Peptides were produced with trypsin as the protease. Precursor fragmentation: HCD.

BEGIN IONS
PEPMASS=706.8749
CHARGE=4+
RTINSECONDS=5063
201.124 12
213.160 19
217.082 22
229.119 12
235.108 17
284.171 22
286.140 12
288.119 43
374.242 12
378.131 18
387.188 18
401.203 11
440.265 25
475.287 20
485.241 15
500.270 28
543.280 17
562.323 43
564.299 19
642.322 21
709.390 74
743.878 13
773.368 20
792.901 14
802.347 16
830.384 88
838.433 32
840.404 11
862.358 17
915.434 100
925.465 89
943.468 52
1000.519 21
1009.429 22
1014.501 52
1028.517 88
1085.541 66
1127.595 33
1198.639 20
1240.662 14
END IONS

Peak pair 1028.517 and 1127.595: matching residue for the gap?
The peaks are 99.078 apart, matching valine (V) with residue mass 99.068.

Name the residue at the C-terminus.
The residue is lysine (K).

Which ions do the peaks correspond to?
y2 = 284.171; y4 = 440.265; y6 = 642.322; y7 = 773.368; y7++ = 387.188; y8 = 830.384; y9 = 943.468; y10 = 1014.501; y11 = 1085.541; y11++ = 543.280; y12 = 1198.639; y16++ = 792.901; b4 = 485.241; b9 = 915.434; b10 = 1028.517; b11 = 1127.595; b11++ = 564.299; b12 = 1240.662; y9-H2O = 925.465; b8-H2O = 840.404; a10 = 1000.519; int VT = 201.124; int LV = 213.160; int TD = 217.082; int AY = 235.108; int TDA = 288.119; int TDAI = 401.203

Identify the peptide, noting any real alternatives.
IAYHTNSAGLVLVTDAIAALGMSDGVHK - near certain, 99%
Likely also present: LDGAQFDDFWSEFSTNIK (3+), giving b2 = 229.119; b3 = 286.140; y3 = 374.242; y4 = 475.287; y5 = 562.323; y6 = 709.390; y7 = 838.433; b8 = 862.358; b9 = 1009.429